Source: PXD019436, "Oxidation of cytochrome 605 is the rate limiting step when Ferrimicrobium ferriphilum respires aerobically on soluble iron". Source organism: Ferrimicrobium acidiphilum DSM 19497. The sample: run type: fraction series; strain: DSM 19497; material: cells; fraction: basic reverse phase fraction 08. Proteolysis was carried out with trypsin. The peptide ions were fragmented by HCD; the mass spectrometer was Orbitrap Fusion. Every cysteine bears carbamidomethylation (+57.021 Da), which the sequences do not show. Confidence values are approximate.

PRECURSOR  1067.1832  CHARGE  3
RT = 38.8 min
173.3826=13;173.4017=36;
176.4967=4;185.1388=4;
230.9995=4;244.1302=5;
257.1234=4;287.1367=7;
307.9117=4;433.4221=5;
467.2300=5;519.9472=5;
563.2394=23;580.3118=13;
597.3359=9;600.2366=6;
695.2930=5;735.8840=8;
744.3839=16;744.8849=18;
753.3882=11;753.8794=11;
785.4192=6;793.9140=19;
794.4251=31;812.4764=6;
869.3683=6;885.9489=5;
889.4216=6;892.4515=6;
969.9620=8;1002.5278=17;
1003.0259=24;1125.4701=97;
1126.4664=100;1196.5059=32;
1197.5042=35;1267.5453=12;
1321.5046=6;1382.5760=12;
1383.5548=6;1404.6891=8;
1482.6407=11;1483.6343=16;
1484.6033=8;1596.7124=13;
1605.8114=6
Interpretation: QAGINITLSSASFNTVITNAAPCTSSQASCK - 0.60
Ion assignments:
173.3826=13 [unassigned];173.4017=36 [unassigned];
176.4967=4 [unassigned];185.1388=4 [unassigned];
230.9995=4 [unassigned];244.1302=5 [unassigned];
257.1234=4 [b3];287.1367=7 [int TNA];
307.9117=4 [unassigned];433.4221=5 [unassigned];
467.2300=5 [b5-NH3];519.9472=5 [unassigned];
563.2394=23 [y10(2+)];580.3118=13 [b6-NH3];
597.3359=9 [b6];600.2366=6 [unassigned];
695.2930=5 [unassigned];735.8840=8 [unassigned];
744.3839=16 [unassigned];744.8849=18 [unassigned];
753.3882=11 [unassigned];753.8794=11 [unassigned];
785.4192=6 [unassigned];793.9140=19 [unassigned];
794.4251=31 [unassigned];812.4764=6 [unassigned];
869.3683=6 [unassigned];885.9489=5 [unassigned];
889.4216=6 [y17-H2O(2+)];892.4515=6 [unassigned];
969.9620=8 [unassigned];1002.5278=17 [unassigned];
1003.0259=24 [unassigned];1125.4701=97 [y10];
1126.4664=100 [y10+i];1196.5059=32 [y11];
1197.5042=35 [y11+i];1267.5453=12 [y12];
1321.5046=6 [unassigned];1382.5760=12 [unassigned];
1383.5548=6 [unassigned];1404.6891=8 [unassigned];
1482.6407=11 [y14];1483.6343=16 [y14+i];
1484.6033=8 [unassigned];1596.7124=13 [unassigned];
1605.8114=6 [unassigned]